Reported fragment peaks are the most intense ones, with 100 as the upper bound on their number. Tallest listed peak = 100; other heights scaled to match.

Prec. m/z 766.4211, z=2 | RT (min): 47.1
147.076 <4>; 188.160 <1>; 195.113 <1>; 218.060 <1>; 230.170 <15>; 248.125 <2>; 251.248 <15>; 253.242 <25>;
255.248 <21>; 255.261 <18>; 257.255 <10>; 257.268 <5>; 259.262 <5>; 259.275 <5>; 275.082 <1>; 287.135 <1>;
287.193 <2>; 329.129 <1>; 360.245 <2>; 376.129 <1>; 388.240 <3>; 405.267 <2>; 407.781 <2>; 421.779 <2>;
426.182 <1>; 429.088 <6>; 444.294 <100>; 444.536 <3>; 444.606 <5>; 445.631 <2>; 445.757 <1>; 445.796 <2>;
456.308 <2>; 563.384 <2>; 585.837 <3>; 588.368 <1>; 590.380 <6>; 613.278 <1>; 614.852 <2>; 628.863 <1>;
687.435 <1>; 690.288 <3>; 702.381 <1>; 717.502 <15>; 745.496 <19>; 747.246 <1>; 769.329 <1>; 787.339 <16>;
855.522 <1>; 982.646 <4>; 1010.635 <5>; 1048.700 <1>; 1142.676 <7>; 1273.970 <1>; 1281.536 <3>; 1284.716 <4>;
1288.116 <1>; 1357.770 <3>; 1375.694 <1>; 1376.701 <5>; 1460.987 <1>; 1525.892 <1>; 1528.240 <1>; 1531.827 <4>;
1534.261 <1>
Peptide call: (tmt)-GTK(tmt)PPAC(cam)GGTQ
Assignment confidence: confident
Chemical formula: C59[13C]8H112N16[15N]2O20S | Theoretical neutral mass: 1530.8230 Da | Explained intensity: 28% | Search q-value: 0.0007 | From protein: Gamma-interferon-inducible lysosomal thiol reductase (A0A3Q2FJI5) | Peptide ends: one end was not made by the enzyme | Order not shown by the fragments: P5-A6
Matched peaks:
- 745.496: b(3)
- 787.339: y(8)
- 717.502: a(3)
- 230.170: cleaved tag
- 1010.635: b(6)
- 982.646: a(6)
- 1284.716: b(9)
- 147.076: y(1)
- 1531.827: prec
- 388.240: b(2)
- 690.288: y(7)
- 585.837: b(7)(2+)
- 248.125: y(2)
- 287.193: b(1)
- 360.245: a(2)
- 769.329: y(8)-18
- 329.129: int(PAC(cam))
- 426.182: int(PPAC(cam))
- 275.082: int(C(cam)GG)
- 376.129: int(C(cam)GGT)
- 287.135: y(3)-18

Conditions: In terms of species, the sample is from Cyprinodon variegatus. Protease for the digest: trypsin. The mass spectrometer used for acquisition was LTQ Orbitrap Elite.